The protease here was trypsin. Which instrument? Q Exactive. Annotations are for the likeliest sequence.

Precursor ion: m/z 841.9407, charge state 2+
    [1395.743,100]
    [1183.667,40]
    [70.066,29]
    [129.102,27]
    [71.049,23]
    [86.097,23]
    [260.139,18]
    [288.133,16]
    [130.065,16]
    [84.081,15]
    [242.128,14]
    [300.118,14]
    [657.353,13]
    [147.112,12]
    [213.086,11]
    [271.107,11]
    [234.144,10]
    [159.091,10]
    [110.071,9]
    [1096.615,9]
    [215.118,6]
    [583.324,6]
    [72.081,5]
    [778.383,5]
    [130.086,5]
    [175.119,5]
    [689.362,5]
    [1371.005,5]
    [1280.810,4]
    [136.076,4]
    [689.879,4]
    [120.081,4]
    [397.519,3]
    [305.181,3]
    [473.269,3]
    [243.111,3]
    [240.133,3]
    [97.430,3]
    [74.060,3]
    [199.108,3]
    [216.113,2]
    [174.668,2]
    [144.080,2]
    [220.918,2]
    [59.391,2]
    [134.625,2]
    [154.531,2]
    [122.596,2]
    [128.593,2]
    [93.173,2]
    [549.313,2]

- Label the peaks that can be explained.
  147.11 y1, 234.14 y2, 305.18 y3, 473.27 y5, 657.35 y7, 1183.67 y12, 1395.74 y14, 288.13 b2, 129.10 y1-H2O, 130.09 y1-NH3, 583.32 y12-H2O²⁺, 260.14 a2, 199.11 int(TP), 213.09 int(PD), 240.13 int(PAA), 300.12 int(PDS), 70.07 immonium P, 74.06 immonium T, 84.08 immonium K-NH3, 86.10 immonium L/I, 159.09 immonium W

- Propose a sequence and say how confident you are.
  1. WTPDSPTIKPSPAASK - high